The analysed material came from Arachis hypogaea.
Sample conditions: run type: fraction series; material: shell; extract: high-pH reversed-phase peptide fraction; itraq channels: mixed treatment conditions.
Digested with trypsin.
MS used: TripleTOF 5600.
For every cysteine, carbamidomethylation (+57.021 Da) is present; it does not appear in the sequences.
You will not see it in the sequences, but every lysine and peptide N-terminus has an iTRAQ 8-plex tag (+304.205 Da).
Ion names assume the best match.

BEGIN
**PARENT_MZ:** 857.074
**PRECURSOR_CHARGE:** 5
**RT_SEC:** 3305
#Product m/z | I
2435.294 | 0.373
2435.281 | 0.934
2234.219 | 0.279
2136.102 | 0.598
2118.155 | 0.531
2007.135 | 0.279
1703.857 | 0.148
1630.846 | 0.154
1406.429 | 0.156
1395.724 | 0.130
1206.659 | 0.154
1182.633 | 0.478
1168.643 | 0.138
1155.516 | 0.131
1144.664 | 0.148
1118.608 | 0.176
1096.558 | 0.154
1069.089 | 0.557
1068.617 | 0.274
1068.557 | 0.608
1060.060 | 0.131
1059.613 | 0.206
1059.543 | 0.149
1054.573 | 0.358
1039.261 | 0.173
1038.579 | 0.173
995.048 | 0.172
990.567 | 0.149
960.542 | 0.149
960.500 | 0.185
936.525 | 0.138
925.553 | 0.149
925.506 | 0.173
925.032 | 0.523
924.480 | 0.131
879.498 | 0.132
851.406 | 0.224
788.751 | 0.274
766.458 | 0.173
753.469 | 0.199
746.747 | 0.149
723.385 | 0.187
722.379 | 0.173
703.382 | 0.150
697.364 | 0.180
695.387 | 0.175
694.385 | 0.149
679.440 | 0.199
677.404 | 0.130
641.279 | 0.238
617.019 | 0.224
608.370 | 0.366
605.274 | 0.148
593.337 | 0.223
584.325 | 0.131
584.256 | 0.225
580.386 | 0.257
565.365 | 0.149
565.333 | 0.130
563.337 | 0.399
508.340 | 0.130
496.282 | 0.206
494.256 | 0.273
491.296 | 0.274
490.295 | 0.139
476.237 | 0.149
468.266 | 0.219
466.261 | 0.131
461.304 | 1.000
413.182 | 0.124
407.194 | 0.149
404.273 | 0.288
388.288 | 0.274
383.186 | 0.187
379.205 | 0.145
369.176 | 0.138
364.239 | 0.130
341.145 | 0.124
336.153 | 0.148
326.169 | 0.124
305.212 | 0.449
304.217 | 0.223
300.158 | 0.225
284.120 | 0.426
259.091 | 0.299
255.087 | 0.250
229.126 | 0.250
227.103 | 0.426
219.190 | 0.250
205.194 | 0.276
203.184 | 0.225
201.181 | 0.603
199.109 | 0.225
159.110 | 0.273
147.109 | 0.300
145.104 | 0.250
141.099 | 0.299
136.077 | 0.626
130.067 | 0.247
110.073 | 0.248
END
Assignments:
305.212: intact tag
491.296: b1
617.019: b10^3
753.469: b7^2
788.751: b15^3
925.032: b10^2
960.542: b11^2
995.048: b12-H2O^2
1038.579: b19^3
1060.060: b13-NH3^2
1182.633: b15^2
2007.135: b12
2118.155: b13-H2O
2435.294: b16
Peptide call: WKPSRLEEVDASEVEAVFKPLGPEVEELSV (90%)
Elemental formula: C173[13C]21H310N45[15N]3O59; Calculated monoisotopic mass: 4280.3348 Da; Intensity explained: 17%; Cleavages seen: 8 of 29; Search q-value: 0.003; Measured neutral mass: 4280.334 Da; Order taken from the database: K2-E7, E8-D10, E13-E15, V17-K19, P20-V30